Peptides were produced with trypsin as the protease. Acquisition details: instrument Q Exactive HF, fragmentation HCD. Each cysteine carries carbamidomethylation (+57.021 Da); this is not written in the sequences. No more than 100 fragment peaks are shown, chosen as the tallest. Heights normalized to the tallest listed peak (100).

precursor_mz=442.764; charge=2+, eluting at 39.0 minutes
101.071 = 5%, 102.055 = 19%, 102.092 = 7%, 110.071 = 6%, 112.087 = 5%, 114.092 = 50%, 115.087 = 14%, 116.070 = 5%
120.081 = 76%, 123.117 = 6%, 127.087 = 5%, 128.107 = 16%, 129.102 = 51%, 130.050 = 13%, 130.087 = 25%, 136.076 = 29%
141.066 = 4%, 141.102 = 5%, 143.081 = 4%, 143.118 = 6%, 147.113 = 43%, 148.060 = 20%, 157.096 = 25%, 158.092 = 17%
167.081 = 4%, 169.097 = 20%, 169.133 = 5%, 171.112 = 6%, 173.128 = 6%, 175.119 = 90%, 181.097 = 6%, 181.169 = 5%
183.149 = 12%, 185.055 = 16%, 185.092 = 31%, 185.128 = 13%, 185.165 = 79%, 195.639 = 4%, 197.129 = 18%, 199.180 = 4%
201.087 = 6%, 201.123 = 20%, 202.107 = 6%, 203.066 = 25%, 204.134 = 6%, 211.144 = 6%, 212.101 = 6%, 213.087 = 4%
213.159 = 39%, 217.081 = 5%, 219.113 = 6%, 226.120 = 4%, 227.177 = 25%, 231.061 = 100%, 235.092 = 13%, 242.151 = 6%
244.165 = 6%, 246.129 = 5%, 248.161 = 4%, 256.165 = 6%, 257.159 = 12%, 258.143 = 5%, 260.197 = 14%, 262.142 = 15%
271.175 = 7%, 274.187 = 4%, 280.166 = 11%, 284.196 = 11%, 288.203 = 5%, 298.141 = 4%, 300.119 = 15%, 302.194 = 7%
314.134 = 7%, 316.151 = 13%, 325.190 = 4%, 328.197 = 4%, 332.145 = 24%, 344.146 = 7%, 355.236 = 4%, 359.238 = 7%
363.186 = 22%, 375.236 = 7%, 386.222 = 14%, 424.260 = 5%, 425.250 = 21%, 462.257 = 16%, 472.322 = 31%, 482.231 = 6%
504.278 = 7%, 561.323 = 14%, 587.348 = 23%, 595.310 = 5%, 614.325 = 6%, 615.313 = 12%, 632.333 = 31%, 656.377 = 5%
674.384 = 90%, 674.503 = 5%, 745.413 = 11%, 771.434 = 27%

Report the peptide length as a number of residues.
The peptide is 8 residues long.

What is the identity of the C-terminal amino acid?
R = arginine.

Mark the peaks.
imm R-NH3 112.087, y1-NH3 158.092, y1 175.119, a2 183.149, b2 211.144, y2-NH3 271.175, b3-H2O 280.166, y2 288.203, SDL-H2O internal 298.141, PSD internal 300.119, SDL internal 316.151, y3 359.238, y7++ 386.222, y4 472.322, y5 587.348, y6-H2O 656.377, y6 674.384, y7 771.434

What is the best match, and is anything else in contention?
LPSDLAIR (99%)

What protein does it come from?
Acetyl-CoA C-acetyltransferase (PTTT1_LOCUS37150, A0A8J9SS46), residues 41 to 48.